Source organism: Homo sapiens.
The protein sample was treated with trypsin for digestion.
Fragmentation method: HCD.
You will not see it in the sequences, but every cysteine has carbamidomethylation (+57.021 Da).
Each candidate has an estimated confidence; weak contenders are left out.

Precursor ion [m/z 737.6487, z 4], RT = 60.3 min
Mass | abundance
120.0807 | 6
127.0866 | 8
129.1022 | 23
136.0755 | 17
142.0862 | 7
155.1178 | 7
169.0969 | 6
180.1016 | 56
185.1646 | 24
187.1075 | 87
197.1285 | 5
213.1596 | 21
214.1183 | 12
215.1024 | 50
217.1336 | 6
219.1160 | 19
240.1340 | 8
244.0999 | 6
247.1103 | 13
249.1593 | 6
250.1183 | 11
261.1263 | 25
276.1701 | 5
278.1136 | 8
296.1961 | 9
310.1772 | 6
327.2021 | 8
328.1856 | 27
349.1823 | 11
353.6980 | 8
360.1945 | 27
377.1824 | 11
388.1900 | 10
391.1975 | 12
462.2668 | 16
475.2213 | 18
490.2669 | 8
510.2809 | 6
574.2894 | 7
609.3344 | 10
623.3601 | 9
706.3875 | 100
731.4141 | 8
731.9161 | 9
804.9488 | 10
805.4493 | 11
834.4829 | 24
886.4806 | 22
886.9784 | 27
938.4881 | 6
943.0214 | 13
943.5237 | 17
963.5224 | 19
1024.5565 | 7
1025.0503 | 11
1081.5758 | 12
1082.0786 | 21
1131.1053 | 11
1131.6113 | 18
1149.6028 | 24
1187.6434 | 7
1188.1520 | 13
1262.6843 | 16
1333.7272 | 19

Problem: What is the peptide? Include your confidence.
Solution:
1) DVLM(+15.99)VLVNYIYFKALWEKPFISSR (secure, 99%)

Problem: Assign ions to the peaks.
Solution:
- 706.3875: y6
- 187.1075: a2
- 215.1024: b2
- 360.1945: int. VLM(+15.99)
- 886.9784: y14^2 isotope
- 328.1856: b3
- 261.1263: int. LM(+15.99)
- 185.1646: int. VL-28
- 834.4829: y7
- 1149.6028: y9
- 886.4806: y14^2
- 1082.0786: y17^2 isotope
- 213.1596: int. VL
- 1333.7272: y11
- 963.5224: y8
- 219.1160: int. M(+15.99)V-28
- 475.2213: b4
- 1131.6113: y18^2 isotope
- 136.0755: immonium Y
- 943.5237: y15^2 isotope
- 1262.6843: y10
- 462.2668: y4
- 943.0214: y15^2
- 1188.1520: y19^2 isotope
- 247.1103: int. M(+15.99)V
- 391.1975: int. NYI
- 214.1183: int. VN
- 1081.5758: y17^2
- 250.1183: int. NY-28
- 1025.0503: y16^2 isotope
- 1131.1053: y18^2
- 377.1824: int. VNY
- 349.1823: y3
- 805.4493: y13^2 isotope
- 609.3344: y5
- 804.9488: y13^2
- 731.9161: y12^2 isotope
- 731.4141: y12^2
- 327.2021: int. LVN
- 278.1136: int. NY
- 353.6980: y6^2
- 490.2669: int. LVNY
- 1187.6434: y19^2
- 574.2894: b5
- 1024.5565: y16^2
- 120.0807: immonium F
- 310.1772: b3-18
- 276.1701: int. FK

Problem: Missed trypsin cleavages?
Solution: Cleavage was missed after K13, for a total of 1.

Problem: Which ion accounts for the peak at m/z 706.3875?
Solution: That's y6 at m/z 706.3875, in other words the last 6 residues (PFISSR), charge 1+.

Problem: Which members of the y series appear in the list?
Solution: y3, y4, y5, y6, y7, y8, y9, y10, y11, y12, y13, y14, y15, y16, y17, y18 and y19.